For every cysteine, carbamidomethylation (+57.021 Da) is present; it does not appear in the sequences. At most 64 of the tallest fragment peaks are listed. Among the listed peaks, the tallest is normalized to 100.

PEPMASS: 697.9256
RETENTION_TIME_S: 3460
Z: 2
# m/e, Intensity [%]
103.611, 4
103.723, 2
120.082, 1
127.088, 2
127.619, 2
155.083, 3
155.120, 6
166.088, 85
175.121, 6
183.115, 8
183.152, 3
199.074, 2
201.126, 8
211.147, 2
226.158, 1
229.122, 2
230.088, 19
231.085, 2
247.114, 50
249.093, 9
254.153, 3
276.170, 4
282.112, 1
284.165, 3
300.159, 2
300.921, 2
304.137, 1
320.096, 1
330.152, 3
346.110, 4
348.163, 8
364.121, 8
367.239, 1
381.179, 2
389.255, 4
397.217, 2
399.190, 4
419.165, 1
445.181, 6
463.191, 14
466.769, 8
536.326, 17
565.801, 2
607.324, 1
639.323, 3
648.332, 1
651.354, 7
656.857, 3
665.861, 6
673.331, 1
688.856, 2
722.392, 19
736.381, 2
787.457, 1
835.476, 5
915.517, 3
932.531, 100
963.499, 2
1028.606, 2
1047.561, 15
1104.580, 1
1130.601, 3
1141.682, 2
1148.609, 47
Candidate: GPVLIQDVALLEK - probable, 90%
Modified residues: none; Calculated monoisotopic mass: 1393.8181 Da; Precursor mass error: +13.3 ppm; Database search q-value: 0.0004; Order not shown by the fragments: G1-P2, D7-K13
Peaks accounted for: a2+ = 127.09, b2+ = 155.08, a3+ = 226.16, b3+ = 254.15, b4+ = 367.24, y7+ = 787.46, y8+ = 915.52, y9+ = 1028.61, y10+ = 1141.68
Likely interfering peptide: VM[Oxidation]TDPIADFLTR [z=2] - y1+ = 175.12, b2+ = 247.11, y2+ = 276.17, b3+ = 348.16, y3+ = 389.26, b4+ = 463.19, y4+ = 536.33, y5+ = 651.35, b6+ = 673.33, y6+ = 722.39, y7+ = 835.48, y8+ = 932.53, y9+ = 1047.56, y10+ = 1148.61

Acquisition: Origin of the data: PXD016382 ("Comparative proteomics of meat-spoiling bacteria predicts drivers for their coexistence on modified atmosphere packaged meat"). The sample: material: bacterial cells; medium: meat simulation medium; time: exponential growth phase. Digestion was done with trypsin. Instrument and fragmentation method: Q Exactive HF-X, HCD.